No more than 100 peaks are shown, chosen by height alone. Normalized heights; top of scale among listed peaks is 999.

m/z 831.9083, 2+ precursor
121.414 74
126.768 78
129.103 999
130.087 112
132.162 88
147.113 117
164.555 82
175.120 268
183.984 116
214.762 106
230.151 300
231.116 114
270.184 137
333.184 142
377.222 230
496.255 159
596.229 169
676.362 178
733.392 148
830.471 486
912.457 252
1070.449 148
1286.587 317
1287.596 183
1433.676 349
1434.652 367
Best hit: TKFTGTDSSIEYSAR
Estimated probability: 90%
Competing matches: none in contention
Formula: C71H111N19O27
Bond coverage: 6 of 14
Observed mass: 1661.802 Da
Interpreted peaks: 175.12 y1, 333.18 y3, 496.26 y4, 912.46 y8, 1286.59 y12, 1433.68 y13, 230.15 b2, 377.22 b3, 1287.60 y12 iso1

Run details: The sample is from Mus musculus. Experimental condition: strain: C57BL/6; material: testis extract; genotype: Mael knockout; time: 3 months of age; treatment: anti-ORF1p immunoprecipitation; rnase treatment: none. The digesting enzyme was trypsin. MS instrument: Q Exactive | fragmentation: HCD.